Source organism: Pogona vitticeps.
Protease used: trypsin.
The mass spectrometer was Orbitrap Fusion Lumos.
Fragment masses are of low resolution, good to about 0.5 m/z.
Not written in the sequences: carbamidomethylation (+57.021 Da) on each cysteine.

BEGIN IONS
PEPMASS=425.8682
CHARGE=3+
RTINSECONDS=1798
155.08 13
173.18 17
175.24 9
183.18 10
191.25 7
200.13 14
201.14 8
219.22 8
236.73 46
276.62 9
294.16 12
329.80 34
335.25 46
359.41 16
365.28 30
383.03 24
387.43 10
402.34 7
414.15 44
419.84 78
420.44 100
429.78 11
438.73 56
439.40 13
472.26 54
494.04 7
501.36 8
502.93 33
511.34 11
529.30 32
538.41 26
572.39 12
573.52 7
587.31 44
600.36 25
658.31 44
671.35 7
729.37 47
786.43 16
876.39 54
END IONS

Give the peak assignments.
175.24: y1+; 335.25: y2+; 472.26: y3+; 236.73: y3++; 587.31: y4+; 294.16: y4++; 658.31: y5+; 329.80: y5++; 729.37: y6+; 365.28: y6++; 876.39: y7+; 438.73: y7++; 502.93: y8++; 538.41: y9++; 359.41: y9+++; 383.03: y10+++; 429.78: y7-H2O++; 183.18: b2-H2O+; 600.36: b6-H2O+; 671.35: b7-H2O+; 786.43: b8-H2O+; 173.18: a2+; 529.30: b5-H2O+ or y9-H2O++; 419.84: parent-H2O+++

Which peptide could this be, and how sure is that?
EAAKFAADHCR (0.99)

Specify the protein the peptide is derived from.
Pyruvate dehydrogenase E1 component subunit alpha (PDHA1, A0A6J0TCX5), residues 274 to 284.

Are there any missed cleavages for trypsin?
1: after K4.

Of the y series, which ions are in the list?
y1, y2, y3, y4, y5, y6, y7, y8, y9 and y10.

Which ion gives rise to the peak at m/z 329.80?
The signal at m/z 329.80 corresponds to y5++, namely the last 5 residues (ADHCR), charge 2+.